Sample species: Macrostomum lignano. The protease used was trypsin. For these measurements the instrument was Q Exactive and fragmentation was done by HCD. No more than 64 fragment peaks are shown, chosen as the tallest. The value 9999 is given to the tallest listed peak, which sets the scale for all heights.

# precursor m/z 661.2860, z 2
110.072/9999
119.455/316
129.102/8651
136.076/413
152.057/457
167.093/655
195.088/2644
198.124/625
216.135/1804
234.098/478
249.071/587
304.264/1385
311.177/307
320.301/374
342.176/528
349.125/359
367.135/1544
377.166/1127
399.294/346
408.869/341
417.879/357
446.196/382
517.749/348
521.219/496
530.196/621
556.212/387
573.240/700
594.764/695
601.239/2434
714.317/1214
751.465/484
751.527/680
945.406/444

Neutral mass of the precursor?
Evaluating 2 × (m/z − 1.00728) gives 1320.557 Da.

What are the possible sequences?
1) HGGDYALSGSKDD	confident, 99%

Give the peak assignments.
110.072 = imm(H), 136.076 = imm(Y), 167.093 = a_2, 195.088 = b_2, 198.124 = int(SK-18), 216.135 = int(SK), 234.098 = b_3-18, 249.071 = y_2, 349.125 = b_4-18, 367.135 = b_4, 377.166 = y_3, 521.219 = y_5, 530.196 = b_5, 573.240 = a_6, 594.764 = b_12^2, 601.239 = b_6, 714.317 = b_7, 945.406 = b_10

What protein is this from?
Receptor expression-enhancing protein (A0A1I8HXC2), residues 175 to 187 (shared; other genes: 1).

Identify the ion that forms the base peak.
It is imm(H) at m/z 110.072: the immonium ion of histidine.

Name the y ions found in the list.
y2, y3 and y5.